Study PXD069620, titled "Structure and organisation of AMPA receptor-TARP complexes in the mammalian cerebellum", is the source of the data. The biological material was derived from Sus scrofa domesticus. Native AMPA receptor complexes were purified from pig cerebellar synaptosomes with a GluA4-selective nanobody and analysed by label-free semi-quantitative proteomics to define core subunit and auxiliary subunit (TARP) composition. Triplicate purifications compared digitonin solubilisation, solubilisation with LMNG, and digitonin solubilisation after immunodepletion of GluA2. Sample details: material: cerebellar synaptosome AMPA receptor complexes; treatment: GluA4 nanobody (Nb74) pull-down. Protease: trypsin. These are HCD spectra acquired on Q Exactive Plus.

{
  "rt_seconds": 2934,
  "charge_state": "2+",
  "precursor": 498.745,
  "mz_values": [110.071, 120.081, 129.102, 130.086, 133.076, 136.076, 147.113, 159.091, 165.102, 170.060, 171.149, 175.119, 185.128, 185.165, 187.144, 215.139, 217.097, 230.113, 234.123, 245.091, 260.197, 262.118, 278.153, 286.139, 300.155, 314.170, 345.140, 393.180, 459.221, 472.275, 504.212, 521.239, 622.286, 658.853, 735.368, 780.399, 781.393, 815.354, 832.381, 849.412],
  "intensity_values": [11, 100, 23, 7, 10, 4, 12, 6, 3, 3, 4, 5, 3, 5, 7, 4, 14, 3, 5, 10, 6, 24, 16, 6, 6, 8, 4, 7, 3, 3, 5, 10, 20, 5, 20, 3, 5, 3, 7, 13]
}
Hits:
1. FNLTQDMK [0.99]
Calculated monoisotopic mass: 995.4746 Da
Bond coverage: 7 of 7
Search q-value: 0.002
Measured neutral mass: 995.475 Da
Order not shown by the fragments: none
Ions assigned: 120.081 (imm. F), 129.102 (y1-H2O), 130.086 (y1-NH3), 147.113 (y1), 187.144 (int. LT-CO), 215.139 (int. LT), 230.113 (int. TQ), 234.123 (a2), 245.091 (b2-NH3), 262.118 (b2), 278.153 (y2), 345.140 (int. TQD), 393.180 (y3), 459.221 (b4-NH3), 504.212 (y4-NH3), 521.239 (y4), 622.286 (y5), 735.368 (y6), 849.412 (y7)